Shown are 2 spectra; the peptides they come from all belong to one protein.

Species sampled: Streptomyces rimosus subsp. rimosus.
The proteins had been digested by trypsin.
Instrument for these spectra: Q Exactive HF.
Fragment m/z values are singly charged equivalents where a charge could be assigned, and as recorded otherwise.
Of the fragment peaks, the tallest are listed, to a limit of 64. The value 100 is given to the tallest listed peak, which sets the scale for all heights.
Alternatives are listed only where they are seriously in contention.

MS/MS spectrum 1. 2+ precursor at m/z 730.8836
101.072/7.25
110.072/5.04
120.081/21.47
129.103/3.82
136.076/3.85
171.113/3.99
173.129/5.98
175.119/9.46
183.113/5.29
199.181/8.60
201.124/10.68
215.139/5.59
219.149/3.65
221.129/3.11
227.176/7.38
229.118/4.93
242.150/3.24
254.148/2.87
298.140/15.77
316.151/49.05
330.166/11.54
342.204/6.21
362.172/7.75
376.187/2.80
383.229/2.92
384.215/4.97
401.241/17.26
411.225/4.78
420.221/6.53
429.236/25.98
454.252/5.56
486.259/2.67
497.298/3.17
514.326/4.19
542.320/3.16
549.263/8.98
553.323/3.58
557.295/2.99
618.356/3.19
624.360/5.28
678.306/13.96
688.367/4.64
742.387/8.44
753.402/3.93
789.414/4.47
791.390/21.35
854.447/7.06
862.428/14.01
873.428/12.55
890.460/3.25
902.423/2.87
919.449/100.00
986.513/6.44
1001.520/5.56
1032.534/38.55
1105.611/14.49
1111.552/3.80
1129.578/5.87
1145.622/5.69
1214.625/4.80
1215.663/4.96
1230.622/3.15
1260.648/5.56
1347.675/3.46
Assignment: LSDLLGALEETSGR [high]
Annotated peaks:
ion	m/z
int LG	171.113
a2	173.129
y1	175.119
b2-18	183.113
int LL-28	199.181
b2	201.124
int LL	227.176
int DL	229.118
int LGA	242.150
b3-18	298.140
b3	316.151
int DLL	342.204
a4	401.241
b4-18	411.225
y4	420.221
b4	429.236
a5	514.326
b5	542.320
y5	549.263
y6	678.306
y7	791.390
y8	862.428
y9-17	902.423
y9	919.449
y10	1032.534
y11	1145.622
y12	1260.648
y13	1347.675

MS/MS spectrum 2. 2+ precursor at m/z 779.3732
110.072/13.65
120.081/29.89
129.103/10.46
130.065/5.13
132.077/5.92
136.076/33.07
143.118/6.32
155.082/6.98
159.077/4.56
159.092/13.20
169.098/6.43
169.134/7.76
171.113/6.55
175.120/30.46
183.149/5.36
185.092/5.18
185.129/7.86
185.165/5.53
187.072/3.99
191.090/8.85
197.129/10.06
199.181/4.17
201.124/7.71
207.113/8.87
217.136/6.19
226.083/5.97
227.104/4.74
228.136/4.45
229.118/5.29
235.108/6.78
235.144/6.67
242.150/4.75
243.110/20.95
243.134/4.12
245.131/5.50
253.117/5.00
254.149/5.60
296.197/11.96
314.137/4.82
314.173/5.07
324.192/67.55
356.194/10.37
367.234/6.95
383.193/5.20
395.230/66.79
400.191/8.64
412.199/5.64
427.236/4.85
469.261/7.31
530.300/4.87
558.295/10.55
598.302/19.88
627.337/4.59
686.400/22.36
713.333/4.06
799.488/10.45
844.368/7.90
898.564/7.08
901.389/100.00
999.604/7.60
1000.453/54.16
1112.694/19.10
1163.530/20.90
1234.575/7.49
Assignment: (pyro)-QLVAYVGMDEFFR [high]
Annotated peaks:
ion	m/z
F immonium	120.081
Y immonium	136.076
int VA-28	143.118
int VA	171.113
y1	175.120
a2	197.129
b2-18	207.113
int AY	235.108
a3	296.197
b3	324.192
a4	367.234
b4	395.230
y3	469.261
a5	530.300
b5	558.295
y4	598.302
y5	713.333
y6	844.368
y7	901.389
y8	1000.453
y9	1163.530
y10	1234.575

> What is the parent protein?
Aminopeptidase N (pepN5, A0ABY3Z653).

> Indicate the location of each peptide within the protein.
QLVAYVGMDEFFR (398-410), LSDLLGALEETSGR (426-439).

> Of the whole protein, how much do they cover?
Coverage by residue: 27 of 858 (3%).